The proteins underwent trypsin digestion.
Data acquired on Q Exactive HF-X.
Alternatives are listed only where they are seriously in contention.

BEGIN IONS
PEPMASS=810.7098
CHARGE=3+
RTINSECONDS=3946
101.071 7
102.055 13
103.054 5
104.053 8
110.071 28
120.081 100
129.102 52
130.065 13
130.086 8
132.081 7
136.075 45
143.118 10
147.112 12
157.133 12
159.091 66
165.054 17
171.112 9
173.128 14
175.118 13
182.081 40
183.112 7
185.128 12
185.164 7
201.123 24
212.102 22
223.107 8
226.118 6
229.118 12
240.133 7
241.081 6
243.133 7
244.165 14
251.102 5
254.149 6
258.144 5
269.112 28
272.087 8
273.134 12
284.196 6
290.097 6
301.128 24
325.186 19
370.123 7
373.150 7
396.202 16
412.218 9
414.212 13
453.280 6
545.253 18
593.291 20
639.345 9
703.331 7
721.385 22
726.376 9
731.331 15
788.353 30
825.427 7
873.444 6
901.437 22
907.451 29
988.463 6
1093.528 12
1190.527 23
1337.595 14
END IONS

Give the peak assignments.
182.081 -> y(1) +Y, 269.112 -> y(2) +S, 593.291 -> y(5) +PNL, 721.385 -> y(6) +K, 907.451 -> y(8) +GE, 1093.528 -> y(9) +W, 301.128 -> b(2) +HY, 414.212 -> b(3) +L, 545.253 -> b(4) +M, 731.331 -> b(5) +W, 788.353 -> b(6) +G, 901.437 -> b(7) +L, 988.463 -> b(8) +S, 1190.527 -> b(10) +SD, 1337.595 -> b(11) +F, 251.102 -> y(2)-H2O, 396.202 -> b(3)-H2O, 873.444 -> a(7), 143.118 -> GL-CO internal, 171.112 -> GL internal, 173.128 -> LS-CO internal, 183.112 -> LS-H2O internal, 201.123 -> LS internal, 212.102 -> PN internal, 240.133 -> EK-H2O internal, 258.144 -> EK internal, 272.087 -> SSD-H2O internal, 290.097 -> SSD internal, 325.186 -> PNL internal, 373.150 -> WGE internal, 412.218 -> GEKP internal, 453.280 -> KPNL internal, 102.055 -> imm(E), 104.053 -> imm(M), 110.071 -> imm(H), 120.081 -> imm(F), 136.075 -> imm(Y), 159.091 -> imm(W)

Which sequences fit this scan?
HYLMWGLSSDFWGEKPNLSY
Assignment confidence: 0.99

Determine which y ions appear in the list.
y1, y2, y5, y6, y8 and y9.

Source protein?
Complement C3 (C3, P01024, Homo sapiens), residues 1601 to 1620.